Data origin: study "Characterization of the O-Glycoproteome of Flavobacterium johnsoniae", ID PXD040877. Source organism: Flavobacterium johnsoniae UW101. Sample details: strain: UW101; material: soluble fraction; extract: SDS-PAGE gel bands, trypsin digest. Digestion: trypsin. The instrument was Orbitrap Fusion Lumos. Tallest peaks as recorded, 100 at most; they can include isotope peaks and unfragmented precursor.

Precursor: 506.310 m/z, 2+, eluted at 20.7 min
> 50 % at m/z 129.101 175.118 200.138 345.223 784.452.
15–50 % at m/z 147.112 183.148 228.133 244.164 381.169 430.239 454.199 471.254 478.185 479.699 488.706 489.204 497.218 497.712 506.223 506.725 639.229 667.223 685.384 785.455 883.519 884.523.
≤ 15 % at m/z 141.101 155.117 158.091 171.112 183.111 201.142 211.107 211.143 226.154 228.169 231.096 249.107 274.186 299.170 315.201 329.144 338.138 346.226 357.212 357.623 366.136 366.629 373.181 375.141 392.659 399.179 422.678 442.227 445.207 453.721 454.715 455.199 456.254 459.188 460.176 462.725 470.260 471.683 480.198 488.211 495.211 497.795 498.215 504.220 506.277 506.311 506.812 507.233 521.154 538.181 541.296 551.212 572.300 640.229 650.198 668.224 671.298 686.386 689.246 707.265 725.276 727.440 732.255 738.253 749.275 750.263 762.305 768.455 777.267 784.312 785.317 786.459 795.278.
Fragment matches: 147.112 = y1; 244.164 = y2; 315.201 = y3; 572.300 = y5; 685.384 = y6; 784.452 = y7; 883.519 = y8; 228.169 = b2; 768.455 = b7; 129.101 = y1-18; 226.154 = y2-18; 211.143 = b2-17; 497.795 = p-17^2; 506.311 = p^2; 506.812 = p^2+i; 686.386 = y6+i; 785.455 = y7+i; 786.459 = y7+2i; 884.523 = y8+i
Call: KVVIQEAPK (99%)
PTMs: none; Chemical formula: C46H82N12O13; Matched intensity: 27%; Backbone bonds with an ion: 7 of 8; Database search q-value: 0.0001; Source protein: alpha-L-rhamnosidase (Fjoh_4085, A5FCH3); Organism: Flavobacterium johnsoniae; Precursor neutral mass: 1010.605 Da; Stretches of unproven order: Q5-E6